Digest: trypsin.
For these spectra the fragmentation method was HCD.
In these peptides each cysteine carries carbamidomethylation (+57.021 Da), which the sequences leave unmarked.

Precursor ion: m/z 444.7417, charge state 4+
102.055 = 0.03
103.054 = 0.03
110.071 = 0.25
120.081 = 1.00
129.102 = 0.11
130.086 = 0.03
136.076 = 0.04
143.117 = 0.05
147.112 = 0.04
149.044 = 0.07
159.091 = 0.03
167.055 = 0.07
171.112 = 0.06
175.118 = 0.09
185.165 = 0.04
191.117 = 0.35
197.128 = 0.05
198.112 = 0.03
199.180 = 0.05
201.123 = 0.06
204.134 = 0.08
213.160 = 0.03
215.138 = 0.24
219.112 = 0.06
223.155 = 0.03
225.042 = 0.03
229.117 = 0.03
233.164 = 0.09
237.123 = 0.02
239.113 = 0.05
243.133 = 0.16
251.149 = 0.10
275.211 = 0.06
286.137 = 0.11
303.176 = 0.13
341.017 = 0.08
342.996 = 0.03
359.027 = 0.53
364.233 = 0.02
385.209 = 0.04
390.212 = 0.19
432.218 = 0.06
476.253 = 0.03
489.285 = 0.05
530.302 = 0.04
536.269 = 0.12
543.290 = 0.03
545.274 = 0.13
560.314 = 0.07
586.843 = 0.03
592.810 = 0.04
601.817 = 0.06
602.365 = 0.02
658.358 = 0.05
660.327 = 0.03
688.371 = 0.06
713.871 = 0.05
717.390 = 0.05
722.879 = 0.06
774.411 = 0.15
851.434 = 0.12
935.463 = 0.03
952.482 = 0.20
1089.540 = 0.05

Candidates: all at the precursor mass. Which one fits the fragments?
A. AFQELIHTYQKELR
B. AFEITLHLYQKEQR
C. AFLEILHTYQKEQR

C = AFLEILHTYQKEQR.

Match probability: 0.99
What each peak is: imm(E) (102.055) | imm(H) (110.071) | imm(F) (120.081) | imm(Y) (136.076) | y1 (175.118) | a2 (191.117) | int(LE-CO) (215.138) | b2 (219.112) | int(LH-CO) (223.155) | int(HT) (239.113) | int(LE) (243.133) | int(LH) (251.149) | y2 (303.176) | int(ILH) (364.233) | y12⁴⁺ (390.212) | y3 (432.218) | y8-H2O²⁺ (536.269) | y4-NH3 (543.290) | y8²⁺ (545.274) | y4 (560.314) | y9-H2O²⁺ (592.810) | y9²⁺ (601.817) | y10²⁺ (658.358) | y5 (688.371) | y11-H2O²⁺ (713.871) | y11²⁺ (722.879) | y6 (851.434) | y7-NH3 (935.463) | y7 (952.482) | y8 (1089.540)